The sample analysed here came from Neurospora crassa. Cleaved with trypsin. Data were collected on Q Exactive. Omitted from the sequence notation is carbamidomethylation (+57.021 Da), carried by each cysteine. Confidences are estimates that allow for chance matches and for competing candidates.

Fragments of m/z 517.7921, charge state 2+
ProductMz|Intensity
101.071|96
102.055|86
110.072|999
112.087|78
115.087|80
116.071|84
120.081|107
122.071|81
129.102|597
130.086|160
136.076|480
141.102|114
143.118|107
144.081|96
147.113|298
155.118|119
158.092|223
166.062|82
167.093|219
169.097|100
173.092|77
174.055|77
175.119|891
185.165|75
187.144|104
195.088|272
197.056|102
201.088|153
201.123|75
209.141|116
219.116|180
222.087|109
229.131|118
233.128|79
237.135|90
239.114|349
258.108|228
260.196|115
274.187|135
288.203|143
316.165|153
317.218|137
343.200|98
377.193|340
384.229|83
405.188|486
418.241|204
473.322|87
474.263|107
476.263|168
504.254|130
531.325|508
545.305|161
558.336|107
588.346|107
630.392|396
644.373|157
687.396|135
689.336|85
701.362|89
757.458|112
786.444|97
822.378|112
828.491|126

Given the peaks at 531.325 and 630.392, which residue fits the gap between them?
A residue mass of 99.068, that of valine (V), matches the observed gap of 99.067.

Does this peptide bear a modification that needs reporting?
The answer is yes: cyclisation to pyroglutamate on the N-terminus.

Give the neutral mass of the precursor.
That works out to 1033.570 Da: (m/z − 1.00728) × 2.

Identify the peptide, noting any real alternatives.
{"[Gln->pyro-Glu]-QGVHVIATAR": 0.99}

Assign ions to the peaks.
110.072: imm. H
175.119: y1
531.325: y5
405.188: b4
630.392: y6
377.193: a4
158.092: y1-NH3
418.241: y4
476.263: a5
504.254: b5
229.131: y2-NH3
101.071: imm. Q
384.229: y7^2
112.087: imm. R-NH3

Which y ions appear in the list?
y1, y4, y5, y6 and y7.

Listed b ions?
b4 and b5.

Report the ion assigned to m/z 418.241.
The m/z 418.241 peak is y4, meaning the last 4 residues (ATAR), charge 1+.

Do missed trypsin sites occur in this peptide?
No site was missed.